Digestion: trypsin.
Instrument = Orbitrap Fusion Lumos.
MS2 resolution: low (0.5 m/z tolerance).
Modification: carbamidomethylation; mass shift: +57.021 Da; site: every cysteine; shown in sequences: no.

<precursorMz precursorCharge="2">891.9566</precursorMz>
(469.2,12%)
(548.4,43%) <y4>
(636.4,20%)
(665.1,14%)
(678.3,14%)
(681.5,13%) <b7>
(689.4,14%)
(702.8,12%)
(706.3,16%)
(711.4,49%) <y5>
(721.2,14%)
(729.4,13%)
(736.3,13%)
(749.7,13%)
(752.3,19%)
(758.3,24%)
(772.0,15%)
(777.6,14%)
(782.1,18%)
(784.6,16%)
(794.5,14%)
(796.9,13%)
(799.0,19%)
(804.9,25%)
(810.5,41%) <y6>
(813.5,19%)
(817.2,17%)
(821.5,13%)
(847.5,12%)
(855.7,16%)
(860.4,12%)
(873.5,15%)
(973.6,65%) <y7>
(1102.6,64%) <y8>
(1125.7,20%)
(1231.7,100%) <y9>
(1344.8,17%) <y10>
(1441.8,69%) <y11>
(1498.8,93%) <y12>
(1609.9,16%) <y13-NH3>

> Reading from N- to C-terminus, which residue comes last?
Arginine (R)

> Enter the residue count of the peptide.
It contains 15 residues.

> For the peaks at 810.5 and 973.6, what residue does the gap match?
Between the peaks lies a gap of 163.1, matching tyrosine (Y), for which the residue mass is 163.1.

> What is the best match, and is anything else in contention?
1. GVQGPIEEYVYPIYR (high, 99%)

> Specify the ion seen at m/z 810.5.
Identity of m/z 810.5: y6 - the last 6 residues (VYPIYR), charge 1+.

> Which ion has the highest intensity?
m/z: 1231.7 | Ion: y9 | Description: the last 9 residues (EEYVYPIYR), charge 1+

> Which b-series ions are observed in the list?
b7.

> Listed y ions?
y4, y5, y6, y7, y8, y9, y10, y11 and y12.